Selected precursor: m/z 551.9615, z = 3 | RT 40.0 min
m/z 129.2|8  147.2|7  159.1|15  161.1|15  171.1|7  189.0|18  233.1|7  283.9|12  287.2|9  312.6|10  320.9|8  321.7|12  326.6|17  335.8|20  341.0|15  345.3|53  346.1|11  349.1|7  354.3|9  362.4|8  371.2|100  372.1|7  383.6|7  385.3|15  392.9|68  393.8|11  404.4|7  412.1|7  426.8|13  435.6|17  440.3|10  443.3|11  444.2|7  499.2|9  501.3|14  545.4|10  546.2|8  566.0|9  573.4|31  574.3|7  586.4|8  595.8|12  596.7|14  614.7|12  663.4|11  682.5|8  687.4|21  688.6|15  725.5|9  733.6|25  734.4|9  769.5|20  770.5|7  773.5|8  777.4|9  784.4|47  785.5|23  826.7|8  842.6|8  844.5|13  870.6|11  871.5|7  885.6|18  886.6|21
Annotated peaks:
y7++ 392.9
y3 345.3
y7 784.4
b6 573.4
y14++ 733.6
y7 iso1 785.5
y6 687.4
b7++ 335.8
b8 769.5
b2 189.0
y8 885.6
b8++ 385.3
immonium W 159.1
a2 161.1
y5 501.3
b9-H2O++ 426.8
b9 870.6
y8++ 443.3
b6++ 287.2
b8 iso1 770.5
b6 iso1 574.3
b2-H2O 171.1
b9 iso1 871.5
y1 147.2
Top candidate: TSGGRNPVTPWGVPTK - confident, 99%
Chemical formula: C73H116N22O22
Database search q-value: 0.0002
Species: Methylorubrum extorquens

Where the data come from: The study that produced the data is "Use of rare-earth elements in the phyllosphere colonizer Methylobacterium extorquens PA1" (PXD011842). Origin (species): Methylorubrum extorquens PA1. Recorded for this sample: strain: PA1; material: bacterial cells. The protease used was trypsin. Spectra from Orbitrap Fusion, fragmentation method HCD. Fragment tolerance: 0.5 m/z.